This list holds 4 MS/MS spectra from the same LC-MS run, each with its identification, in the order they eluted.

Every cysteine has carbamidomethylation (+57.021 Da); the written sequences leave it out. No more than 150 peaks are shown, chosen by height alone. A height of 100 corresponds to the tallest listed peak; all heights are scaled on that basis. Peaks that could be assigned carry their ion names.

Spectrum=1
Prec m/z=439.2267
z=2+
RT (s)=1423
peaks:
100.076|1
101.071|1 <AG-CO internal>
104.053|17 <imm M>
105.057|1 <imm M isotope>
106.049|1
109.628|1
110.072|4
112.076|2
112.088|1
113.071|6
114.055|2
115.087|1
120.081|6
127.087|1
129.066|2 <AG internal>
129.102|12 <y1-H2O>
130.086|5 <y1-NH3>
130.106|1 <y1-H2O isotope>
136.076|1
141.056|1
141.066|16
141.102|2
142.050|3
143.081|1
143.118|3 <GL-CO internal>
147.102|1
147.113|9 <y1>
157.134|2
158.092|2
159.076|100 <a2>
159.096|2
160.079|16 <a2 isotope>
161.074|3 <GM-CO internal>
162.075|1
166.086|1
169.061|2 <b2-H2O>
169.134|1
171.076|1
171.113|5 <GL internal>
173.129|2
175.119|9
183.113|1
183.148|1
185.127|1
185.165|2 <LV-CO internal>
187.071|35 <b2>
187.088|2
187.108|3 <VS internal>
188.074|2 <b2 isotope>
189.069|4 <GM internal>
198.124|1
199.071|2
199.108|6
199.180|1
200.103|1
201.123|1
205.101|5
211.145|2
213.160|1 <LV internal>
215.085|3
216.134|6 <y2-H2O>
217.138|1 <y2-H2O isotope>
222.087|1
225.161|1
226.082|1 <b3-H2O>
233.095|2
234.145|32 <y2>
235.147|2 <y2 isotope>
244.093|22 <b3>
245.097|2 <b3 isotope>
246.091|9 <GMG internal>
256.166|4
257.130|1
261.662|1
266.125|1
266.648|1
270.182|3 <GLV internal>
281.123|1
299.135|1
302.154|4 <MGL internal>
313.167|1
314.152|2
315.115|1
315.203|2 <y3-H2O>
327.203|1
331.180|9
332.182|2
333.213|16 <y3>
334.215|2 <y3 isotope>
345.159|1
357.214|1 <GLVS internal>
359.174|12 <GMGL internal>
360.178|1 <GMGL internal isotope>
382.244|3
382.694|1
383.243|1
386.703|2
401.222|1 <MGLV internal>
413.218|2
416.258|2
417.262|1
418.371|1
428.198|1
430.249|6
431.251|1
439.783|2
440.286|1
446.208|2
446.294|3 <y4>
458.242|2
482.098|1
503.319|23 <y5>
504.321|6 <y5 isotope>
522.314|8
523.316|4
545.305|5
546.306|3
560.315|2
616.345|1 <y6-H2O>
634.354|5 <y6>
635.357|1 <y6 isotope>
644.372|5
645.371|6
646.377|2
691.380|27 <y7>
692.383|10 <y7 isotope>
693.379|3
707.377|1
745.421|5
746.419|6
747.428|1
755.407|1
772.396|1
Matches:
  DAGMGLVSK [confident, 99%]
Source protein: Flagellar associated protein (CHLRE_14g614850v5, A0A2K3CXH6)
Measured neutral mass: 876.439 Da

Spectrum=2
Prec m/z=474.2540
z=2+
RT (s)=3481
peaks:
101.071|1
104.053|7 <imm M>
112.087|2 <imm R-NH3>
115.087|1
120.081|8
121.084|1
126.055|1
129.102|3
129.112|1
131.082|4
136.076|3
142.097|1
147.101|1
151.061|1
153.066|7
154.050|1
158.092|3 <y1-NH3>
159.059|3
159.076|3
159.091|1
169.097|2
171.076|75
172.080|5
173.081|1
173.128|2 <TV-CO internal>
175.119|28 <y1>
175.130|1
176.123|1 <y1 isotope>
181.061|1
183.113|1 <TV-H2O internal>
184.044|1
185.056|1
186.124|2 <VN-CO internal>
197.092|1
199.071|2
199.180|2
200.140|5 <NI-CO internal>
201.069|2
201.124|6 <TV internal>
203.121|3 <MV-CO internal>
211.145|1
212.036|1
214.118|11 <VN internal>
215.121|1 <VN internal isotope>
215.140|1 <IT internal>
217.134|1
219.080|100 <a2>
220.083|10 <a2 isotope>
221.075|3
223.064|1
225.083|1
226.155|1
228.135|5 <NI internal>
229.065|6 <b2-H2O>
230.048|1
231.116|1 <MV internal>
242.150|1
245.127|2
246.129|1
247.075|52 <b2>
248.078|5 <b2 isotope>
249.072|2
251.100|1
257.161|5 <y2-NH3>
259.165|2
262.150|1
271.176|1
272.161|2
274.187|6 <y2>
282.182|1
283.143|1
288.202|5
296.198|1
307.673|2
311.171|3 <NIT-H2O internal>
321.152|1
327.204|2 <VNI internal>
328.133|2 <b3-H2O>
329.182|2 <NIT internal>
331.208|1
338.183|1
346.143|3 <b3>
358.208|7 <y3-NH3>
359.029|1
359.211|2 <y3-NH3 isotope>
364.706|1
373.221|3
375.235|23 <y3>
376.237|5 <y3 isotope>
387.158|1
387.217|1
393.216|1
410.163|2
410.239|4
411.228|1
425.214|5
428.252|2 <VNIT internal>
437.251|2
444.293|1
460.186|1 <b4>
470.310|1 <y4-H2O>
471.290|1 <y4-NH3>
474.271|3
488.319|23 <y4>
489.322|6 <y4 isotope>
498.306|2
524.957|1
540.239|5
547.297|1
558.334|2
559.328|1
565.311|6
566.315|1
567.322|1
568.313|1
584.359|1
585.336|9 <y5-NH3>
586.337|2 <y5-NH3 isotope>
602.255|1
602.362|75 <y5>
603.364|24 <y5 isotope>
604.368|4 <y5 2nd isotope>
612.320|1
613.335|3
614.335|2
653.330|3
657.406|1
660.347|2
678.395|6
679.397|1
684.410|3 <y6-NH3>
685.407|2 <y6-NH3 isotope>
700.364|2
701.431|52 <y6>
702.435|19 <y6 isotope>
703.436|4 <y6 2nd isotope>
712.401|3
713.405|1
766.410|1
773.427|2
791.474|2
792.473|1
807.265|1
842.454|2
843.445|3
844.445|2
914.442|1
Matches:
  DMVNITVR [confident, 99%]
Source protein: Dynein gamma chain, flagellar outer arm (ODA2, Q39575)
Measured neutral mass: 946.493 Da

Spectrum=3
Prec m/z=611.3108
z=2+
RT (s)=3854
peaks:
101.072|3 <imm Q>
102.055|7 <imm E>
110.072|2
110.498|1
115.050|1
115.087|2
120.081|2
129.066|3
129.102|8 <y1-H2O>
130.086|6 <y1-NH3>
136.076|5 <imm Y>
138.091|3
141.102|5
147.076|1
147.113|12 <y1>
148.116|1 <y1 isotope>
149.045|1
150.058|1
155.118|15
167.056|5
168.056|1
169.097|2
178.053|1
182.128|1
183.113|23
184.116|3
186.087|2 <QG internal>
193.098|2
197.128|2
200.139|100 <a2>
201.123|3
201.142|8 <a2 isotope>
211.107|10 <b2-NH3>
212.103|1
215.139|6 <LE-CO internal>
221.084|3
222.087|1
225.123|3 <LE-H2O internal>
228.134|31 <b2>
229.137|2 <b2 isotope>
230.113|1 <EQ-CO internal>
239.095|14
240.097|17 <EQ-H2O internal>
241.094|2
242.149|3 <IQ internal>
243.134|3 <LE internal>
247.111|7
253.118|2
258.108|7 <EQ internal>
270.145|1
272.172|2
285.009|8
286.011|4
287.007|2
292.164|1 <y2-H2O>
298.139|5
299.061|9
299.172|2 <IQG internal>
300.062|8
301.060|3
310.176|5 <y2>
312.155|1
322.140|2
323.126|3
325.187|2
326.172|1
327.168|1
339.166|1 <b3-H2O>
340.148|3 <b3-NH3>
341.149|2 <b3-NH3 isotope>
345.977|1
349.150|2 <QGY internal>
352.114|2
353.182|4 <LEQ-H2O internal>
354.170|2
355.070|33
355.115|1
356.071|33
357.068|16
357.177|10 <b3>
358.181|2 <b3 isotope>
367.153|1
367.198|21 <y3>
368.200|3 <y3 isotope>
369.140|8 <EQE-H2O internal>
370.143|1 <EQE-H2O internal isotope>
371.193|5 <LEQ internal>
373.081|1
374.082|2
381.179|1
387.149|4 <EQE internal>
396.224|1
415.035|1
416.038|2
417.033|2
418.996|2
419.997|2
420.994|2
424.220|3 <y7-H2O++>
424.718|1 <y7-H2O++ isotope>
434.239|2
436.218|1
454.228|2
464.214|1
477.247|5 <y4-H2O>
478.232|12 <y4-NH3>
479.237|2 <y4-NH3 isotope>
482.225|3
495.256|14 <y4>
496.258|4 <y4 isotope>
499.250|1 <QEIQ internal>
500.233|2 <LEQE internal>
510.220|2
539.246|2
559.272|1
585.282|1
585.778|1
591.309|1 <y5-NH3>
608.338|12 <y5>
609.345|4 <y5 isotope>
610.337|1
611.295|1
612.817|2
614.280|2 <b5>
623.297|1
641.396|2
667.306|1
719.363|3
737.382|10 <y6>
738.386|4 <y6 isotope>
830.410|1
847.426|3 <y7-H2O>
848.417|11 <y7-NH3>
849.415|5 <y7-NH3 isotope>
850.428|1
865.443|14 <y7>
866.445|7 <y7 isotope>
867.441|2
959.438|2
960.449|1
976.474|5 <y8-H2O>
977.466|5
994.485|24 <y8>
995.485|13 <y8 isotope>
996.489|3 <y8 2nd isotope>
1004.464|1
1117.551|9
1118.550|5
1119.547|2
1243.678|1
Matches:
  NLEQEIQGYK [confident, 99%]
Measured neutral mass: 1220.607 Da

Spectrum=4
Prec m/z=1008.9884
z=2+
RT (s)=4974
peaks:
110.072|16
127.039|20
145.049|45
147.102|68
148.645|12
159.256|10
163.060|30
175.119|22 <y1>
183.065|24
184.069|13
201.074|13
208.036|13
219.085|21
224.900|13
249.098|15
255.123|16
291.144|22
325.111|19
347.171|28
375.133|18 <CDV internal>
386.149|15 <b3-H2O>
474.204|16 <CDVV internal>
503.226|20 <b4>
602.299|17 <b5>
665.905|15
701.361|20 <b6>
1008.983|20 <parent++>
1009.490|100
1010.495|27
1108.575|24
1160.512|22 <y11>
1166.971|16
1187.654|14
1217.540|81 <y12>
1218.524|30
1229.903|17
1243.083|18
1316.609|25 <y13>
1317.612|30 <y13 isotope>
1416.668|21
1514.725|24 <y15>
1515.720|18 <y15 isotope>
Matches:
  KCDVVVVGGGCGGIYSAYR [probable, 90%]
Measured neutral mass: 2015.962 Da

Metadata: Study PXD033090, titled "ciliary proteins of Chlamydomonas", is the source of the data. This sample is of Chlamydomonas reinhardtii origin. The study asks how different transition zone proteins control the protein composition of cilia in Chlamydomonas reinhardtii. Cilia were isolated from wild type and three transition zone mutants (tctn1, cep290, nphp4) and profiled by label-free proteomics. Digestion of the proteins employed trypsin. The instrument in this experiment was Q Exactive HF; ions were fragmented by HCD.